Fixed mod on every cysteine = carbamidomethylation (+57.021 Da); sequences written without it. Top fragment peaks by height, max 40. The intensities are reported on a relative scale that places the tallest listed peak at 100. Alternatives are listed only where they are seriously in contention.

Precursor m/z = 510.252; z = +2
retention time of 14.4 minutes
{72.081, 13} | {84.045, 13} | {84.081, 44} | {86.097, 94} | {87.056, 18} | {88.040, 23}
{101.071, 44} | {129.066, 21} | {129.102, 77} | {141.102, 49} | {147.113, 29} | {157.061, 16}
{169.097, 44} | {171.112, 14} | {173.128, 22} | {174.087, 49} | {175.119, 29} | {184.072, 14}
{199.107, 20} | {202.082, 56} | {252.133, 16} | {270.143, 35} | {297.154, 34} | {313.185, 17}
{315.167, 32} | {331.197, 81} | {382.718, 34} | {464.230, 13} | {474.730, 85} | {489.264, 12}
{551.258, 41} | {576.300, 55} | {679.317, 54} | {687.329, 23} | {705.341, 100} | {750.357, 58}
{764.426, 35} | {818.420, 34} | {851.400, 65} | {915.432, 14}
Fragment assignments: 147.113 = y1 +K; 331.197 = y3 +PS; 489.264 = y5 +SA; 576.300 = y6 +S; 705.341 = y7 +E; 818.420 = y8 +I; 202.082 = b2 +NS; 315.167 = b3 +I; 129.102 = y1-18; 313.185 = y3-18; 687.329 = y7-18; 184.072 = b2-18; 297.154 = b3-18; 87.056 = a1; 174.087 = a2; 84.045 = imm. E-18; 84.081 = imm. K-17; 86.097 = imm. L/I
Best hit: NSIESSAPSK (0.99)
Monoisotopic mass: 1018.4931 Da; Explained intensity: 51%; Bonds covered: 6 of 9; Source protein: Dynactin subunit 2 (100122883, A0A7M7PW04); Residues whose order the peaks leave open: N1-S2, S6-A7, P8-S9
Likely interfering peptide: APTAQSSMAR [z=2] - 169.097 = b2; 175.119 = y1; 270.143 = b3; 464.230 = y4; 551.258 = y5; 679.317 = y6; 750.357 = y7; 851.400 = y8

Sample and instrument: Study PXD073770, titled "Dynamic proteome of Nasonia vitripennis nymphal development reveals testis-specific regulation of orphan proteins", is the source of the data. Origin (species): Nasonia vitripennis. The enzyme used for digestion was trypsin. These spectra were measured on Q Exactive HF.